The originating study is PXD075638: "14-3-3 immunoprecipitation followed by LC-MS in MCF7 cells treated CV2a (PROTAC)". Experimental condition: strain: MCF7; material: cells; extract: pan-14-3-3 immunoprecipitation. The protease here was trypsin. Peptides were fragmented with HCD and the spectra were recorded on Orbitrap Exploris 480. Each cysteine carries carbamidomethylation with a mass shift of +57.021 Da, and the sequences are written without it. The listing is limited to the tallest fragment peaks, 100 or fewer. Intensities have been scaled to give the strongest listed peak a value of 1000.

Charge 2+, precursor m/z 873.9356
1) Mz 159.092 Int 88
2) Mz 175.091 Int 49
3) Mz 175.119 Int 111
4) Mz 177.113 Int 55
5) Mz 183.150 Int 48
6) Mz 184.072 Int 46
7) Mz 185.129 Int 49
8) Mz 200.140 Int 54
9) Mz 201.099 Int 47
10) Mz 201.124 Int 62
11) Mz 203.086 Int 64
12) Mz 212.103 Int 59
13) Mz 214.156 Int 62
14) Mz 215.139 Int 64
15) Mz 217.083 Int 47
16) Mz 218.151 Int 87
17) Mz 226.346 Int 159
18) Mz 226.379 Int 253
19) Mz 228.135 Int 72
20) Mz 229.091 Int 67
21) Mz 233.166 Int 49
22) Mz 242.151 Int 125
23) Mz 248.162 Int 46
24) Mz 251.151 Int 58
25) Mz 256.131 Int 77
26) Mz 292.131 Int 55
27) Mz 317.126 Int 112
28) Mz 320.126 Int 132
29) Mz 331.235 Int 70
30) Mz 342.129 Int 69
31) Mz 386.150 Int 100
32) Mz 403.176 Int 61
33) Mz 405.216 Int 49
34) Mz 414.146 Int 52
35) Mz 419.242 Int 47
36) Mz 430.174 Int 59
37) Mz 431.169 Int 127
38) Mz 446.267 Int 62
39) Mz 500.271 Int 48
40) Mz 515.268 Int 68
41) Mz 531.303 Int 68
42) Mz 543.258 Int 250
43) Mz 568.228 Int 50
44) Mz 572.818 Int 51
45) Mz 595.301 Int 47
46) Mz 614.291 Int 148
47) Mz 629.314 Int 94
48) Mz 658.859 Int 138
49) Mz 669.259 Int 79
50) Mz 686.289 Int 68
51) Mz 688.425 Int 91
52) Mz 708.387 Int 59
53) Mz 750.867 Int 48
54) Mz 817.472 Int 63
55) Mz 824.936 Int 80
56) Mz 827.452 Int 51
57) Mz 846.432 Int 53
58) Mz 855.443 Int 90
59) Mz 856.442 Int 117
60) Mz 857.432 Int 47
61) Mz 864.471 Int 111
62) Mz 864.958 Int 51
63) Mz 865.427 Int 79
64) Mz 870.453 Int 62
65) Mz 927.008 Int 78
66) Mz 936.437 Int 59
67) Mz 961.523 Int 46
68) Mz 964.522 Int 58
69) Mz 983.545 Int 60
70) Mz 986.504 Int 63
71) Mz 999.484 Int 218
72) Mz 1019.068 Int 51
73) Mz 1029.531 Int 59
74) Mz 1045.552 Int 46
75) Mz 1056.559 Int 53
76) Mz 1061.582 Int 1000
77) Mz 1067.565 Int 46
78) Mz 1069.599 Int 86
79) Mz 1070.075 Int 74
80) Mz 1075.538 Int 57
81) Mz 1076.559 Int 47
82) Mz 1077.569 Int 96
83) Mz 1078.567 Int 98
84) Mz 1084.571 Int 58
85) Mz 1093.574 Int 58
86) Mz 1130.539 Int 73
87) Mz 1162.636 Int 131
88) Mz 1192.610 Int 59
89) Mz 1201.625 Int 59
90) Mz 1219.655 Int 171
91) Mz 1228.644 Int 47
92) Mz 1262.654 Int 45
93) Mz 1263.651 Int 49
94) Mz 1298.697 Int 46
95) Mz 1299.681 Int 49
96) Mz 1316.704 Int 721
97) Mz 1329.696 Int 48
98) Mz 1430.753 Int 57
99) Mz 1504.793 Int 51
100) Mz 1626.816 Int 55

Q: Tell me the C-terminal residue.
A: Arginine [R].

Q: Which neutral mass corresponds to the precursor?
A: 1745.857 Da = 2 × (m/z − 1.00728).

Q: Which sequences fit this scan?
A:
- MANNPGTPFEGVLMLR, 99%

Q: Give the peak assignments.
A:
m/z 175.119: y1
m/z 419.242: y3
m/z 688.425: y6
m/z 817.472: y7
m/z 964.522: y8
m/z 1061.582: y9
m/z 531.303: y9(2+)
m/z 1162.636: y10
m/z 1219.655: y11
m/z 1316.704: y12
m/z 658.859: y12(2+)
m/z 1430.753: y13
m/z 203.086: b2
m/z 317.126: b3
m/z 431.169: b4
m/z 686.289: b7
m/z 572.818: y10-H2O(2+)
m/z 1201.625: y11-H2O
m/z 1298.697: y12-H2O
m/z 1299.681: y12-NH3
m/z 414.146: b4-NH3
m/z 568.228: b6-NH3
m/z 669.259: b7-NH3
m/z 175.091: a2
m/z 403.176: a4
m/z 865.427: precursor-NH3(2+)
m/z 256.131: PGT internal

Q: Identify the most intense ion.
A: m/z 1061.582 is identified as y9, representing the last 9 residues (PFEGVLMLR), charge 1+.

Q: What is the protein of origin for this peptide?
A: Synaptotagmin-like protein 5 (SYTL5, Q8TDW5), residues 707 to 722.